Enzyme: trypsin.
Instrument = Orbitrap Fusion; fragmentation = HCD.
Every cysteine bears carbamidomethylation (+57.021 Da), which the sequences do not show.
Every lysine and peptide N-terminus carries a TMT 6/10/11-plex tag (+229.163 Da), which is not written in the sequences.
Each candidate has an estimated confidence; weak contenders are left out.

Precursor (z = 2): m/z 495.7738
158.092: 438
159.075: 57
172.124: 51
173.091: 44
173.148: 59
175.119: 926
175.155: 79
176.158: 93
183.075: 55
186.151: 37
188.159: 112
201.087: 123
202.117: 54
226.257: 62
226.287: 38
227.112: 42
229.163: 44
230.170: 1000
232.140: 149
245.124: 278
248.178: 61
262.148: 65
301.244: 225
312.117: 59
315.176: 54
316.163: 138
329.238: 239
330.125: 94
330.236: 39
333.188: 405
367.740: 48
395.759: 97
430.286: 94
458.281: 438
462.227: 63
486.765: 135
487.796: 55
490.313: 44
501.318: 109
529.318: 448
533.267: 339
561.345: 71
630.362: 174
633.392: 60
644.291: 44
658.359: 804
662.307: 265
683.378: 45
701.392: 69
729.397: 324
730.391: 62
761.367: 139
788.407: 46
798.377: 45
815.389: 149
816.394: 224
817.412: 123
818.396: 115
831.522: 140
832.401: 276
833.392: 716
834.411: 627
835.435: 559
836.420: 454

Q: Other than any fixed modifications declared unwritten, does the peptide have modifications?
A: None to report.

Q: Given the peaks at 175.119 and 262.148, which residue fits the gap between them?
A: The separation is 87.029, consistent with serine (S) at residue mass 87.032.

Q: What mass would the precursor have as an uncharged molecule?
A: Neutral mass: 989.533 Da; formula: (m/z − 1.00728) × 2.

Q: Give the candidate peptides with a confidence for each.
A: VEAEASR (secure, 99%)

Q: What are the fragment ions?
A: 230.170 is whole tag; 175.119 is y1; 658.359 is b4; 529.318 is b3; 158.092 is y1-NH3; 458.281 is b2; 333.188 is y3; 533.267 is y5; 729.397 is b5; 245.124 is y2-NH3; 662.307 is y6; 329.238 is b1; 301.244 is a1; 630.362 is a4; 316.163 is y3-NH3; 486.765 is p-H2O^2; 201.087 is int(EA); 501.318 is a3; 430.286 is a2; 262.148 is y2; 462.227 is y4; 159.075 is int(AS); 183.075 is int(EA-H2O); 315.176 is y3-H2O; 173.091 is int(EA-CO)

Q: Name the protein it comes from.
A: NGFI-A-binding protein 2 (NAB2, Q15742), residues 518 to 524.

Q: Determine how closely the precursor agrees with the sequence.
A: The deviation from the calculated m/z of 495.7745 is -1.4 ppm.

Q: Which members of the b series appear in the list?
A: b1, b2, b3, b4 and b5.